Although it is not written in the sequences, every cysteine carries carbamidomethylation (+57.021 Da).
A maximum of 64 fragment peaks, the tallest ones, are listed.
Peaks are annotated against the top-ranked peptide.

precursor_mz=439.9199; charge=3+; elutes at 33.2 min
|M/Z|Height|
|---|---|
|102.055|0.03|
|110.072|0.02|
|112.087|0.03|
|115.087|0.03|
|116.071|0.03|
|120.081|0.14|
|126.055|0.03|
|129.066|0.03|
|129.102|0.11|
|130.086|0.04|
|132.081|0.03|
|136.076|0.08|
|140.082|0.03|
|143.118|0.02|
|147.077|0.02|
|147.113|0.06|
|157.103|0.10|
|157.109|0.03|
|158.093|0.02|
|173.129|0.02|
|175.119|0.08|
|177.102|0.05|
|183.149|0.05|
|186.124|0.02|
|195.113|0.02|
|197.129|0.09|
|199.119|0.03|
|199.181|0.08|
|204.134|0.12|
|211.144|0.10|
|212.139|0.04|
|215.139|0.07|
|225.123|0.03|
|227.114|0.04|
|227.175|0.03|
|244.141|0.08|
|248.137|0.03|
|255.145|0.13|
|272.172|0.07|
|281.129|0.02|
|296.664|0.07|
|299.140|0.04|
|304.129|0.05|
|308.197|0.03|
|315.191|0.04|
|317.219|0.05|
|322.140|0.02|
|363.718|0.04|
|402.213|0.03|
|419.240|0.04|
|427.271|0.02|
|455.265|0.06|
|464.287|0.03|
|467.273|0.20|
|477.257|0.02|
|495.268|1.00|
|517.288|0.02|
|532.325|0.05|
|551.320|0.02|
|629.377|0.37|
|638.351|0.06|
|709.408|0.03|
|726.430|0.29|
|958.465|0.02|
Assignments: {"112.087": "Imm-R-NH3", "120.081": "Imm-F", "157.109": "y1-H2O", "158.093": "y1-NH3", "175.119": "y1", "183.149": "int(PL-CO)", "195.113": "int(PP)", "211.144": "int(PL)", "227.114": "b2-NH3", "244.141": "b2", "248.137": "b5++", "255.145": "y2-NH3", "272.172": "y2", "296.664": "b6++", "308.197": "int(PPL)", "315.191": "y5++", "363.718": "y6++", "402.213": "y3-NH3", "419.240": "y3", "455.265": "int(PPLF)", "467.273": "a5", "477.257": "b5-H2O", "495.268": "b5", "532.325": "y4", "629.377": "y5", "709.408": "y6-NH3", "726.430": "y6"}
Top hit: RSPPGPPPLFPR [0.99]
Formula: C62H96N18O14 | Error: +1.9 ppm | Share of listed intensity explained: 66% | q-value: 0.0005 | Cleavage: one end was not made by the enzyme

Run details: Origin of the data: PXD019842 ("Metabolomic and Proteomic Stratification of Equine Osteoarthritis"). The sample analysed here came from Equus caballus. The proteins were cleaved with trypsin. The peptides were measured on Q Exactive.